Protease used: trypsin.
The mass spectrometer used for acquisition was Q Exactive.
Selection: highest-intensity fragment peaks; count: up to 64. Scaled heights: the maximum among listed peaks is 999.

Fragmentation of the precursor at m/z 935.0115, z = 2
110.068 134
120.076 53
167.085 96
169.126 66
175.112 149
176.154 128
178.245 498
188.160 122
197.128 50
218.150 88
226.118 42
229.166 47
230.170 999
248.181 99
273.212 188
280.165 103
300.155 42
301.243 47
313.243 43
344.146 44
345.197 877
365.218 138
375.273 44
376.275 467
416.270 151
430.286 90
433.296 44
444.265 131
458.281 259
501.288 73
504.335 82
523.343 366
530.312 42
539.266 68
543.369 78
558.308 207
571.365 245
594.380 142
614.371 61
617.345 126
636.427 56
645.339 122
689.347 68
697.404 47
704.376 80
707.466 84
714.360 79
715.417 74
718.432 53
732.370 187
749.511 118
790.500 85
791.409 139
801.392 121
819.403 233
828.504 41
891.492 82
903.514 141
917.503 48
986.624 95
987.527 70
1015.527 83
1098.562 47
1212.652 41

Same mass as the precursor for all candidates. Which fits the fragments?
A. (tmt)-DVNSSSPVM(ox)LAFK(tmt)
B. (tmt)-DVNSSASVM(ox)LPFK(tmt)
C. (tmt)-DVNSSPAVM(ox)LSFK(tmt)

(tmt)-DVNSSSPVM(ox)LAFK(tmt), option A. Totals of matched b and y ions: 11 for A, 7 for B and 7 for C.

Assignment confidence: firm
Ions assigned:
tag ion	230.170
b1+	345.197
y1+	376.275
y2+	523.343
b6+	819.403
b3+	558.308
b5+	732.370
a2+	416.270
y3+	594.380
a6+	791.409
b2+	444.265
a4+	617.345
b4+	645.339
b6-H2O+	801.392
y7-CH4SO+	986.624
y5-CH4SO+	790.500
y4+	707.466
b8+	1015.527
y11-H2O++	704.376
b5-H2O+	714.360
a8+	987.527
b9-CH4SO+	1098.562
a3+	530.312